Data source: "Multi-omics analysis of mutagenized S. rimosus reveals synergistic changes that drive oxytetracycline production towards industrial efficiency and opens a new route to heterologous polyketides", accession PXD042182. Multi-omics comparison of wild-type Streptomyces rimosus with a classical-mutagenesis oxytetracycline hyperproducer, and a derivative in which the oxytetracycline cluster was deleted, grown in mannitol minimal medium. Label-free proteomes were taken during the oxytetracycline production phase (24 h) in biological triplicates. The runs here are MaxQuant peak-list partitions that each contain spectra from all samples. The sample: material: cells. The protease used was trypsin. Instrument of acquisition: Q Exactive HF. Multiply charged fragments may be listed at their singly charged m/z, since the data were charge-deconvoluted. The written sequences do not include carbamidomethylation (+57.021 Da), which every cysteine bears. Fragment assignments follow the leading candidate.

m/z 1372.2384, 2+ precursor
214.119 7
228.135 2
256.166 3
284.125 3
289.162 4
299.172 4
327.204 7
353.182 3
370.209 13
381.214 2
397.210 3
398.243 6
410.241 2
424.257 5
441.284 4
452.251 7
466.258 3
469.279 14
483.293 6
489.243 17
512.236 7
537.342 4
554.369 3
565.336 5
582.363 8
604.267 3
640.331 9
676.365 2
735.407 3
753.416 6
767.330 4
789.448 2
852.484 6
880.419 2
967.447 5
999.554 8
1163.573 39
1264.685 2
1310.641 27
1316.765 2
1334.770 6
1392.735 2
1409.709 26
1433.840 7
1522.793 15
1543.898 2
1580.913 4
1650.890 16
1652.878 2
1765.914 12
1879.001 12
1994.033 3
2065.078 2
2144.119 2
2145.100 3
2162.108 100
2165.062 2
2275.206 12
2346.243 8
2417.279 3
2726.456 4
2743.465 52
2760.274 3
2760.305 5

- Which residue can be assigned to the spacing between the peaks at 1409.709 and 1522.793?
  Gap: 113.084 | Match: leucine or isoleucine (L/I) | Residue mass: 113.084

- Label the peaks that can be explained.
  y2: 289.162
y4: 489.243
y5: 604.267
y6: 767.330
y7: 880.419
y8: 967.447
y10: 1163.573
y11: 1310.641
y12: 1409.709
y13: 1522.793
y14: 1650.890
y15: 1765.914
y16: 1879.001
y17: 1994.033
y18: 2065.078
y19: 2162.108
y20: 2275.206
y21: 2346.243
y22: 2417.279
b2: 214.119
b3: 327.204
b4: 398.243
b5: 469.279
b6: 582.363
b13: 1334.770
b14: 1433.840
b15: 1580.913
y19-18: 2144.119
y19-17: 2145.100
b4-17: 381.214
b5-17: 452.251
b6-17: 565.336
b13-18: 1316.765
a5: 441.284
a6: 554.369
parent: 2743.465
int. NL: 228.135
int. LAA: 256.166
int. PAD: 284.125
int. NLA: 299.172
int. NLAA: 370.209
int. LPAD: 397.210
int. PADID: 512.236
int. PADIDK: 640.331

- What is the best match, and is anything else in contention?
  1) VNLAALPADIDKIVFPVSIYDAENR, probability 99%

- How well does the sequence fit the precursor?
  By calculation the m/z is 1372.2369, which means an error of +1.1 ppm.

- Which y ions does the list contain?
  y2, y4, y5, y6, y7, y8, y10, y11, y12, y13, y14, y15, y16, y17, y18, y19, y20, y21 and y22.